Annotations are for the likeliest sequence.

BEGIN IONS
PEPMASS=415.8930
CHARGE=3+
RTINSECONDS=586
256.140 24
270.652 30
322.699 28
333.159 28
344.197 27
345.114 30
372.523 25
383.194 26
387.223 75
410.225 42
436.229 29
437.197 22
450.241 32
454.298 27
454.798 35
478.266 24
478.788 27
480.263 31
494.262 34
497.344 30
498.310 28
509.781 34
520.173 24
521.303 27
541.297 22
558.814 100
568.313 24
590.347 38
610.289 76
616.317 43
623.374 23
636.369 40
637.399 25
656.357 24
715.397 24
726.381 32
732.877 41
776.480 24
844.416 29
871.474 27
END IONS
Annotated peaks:
* 636.369 = y5
* 387.223 = y6^2+
* 558.814 = y9^2+
* 610.289 = b5
Candidates: {"(+42.01)-SSKQHYVKLN": "85%", "none of these": "15%"}
Modifications: acetylation on the N-terminus; Elemental formula: C55H88N16O17; Theoretical neutral mass: 1244.6513 Da; Bonds covered: 3 of 9; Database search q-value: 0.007; From protein: Aldo-keto reductase family 1, member C12 (Akr1c12, Q91X42); Protein positions: 2-11; Protein's organism: Mus musculus; Measured neutral mass: 1244.657 Da; Order not fixed by the main ion series: S2-Q4, Y6-N10

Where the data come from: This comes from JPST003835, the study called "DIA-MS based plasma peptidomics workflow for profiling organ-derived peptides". The sample derives from Mus musculus. Endogenous peptide extraction from mouse plasma (6 µL equivalent) and organs (400 µg equivalent); timsTOF HT LC-MS with DDA and DIA acquisition; some liver DDA runs compare precursor charge ranges 1-5 and 2-5. Conditions of this sample: material: liver; extract: endogenous peptide extract. Prep note: protease digestion skipped. What were the spectra measured on? timsTOF HT.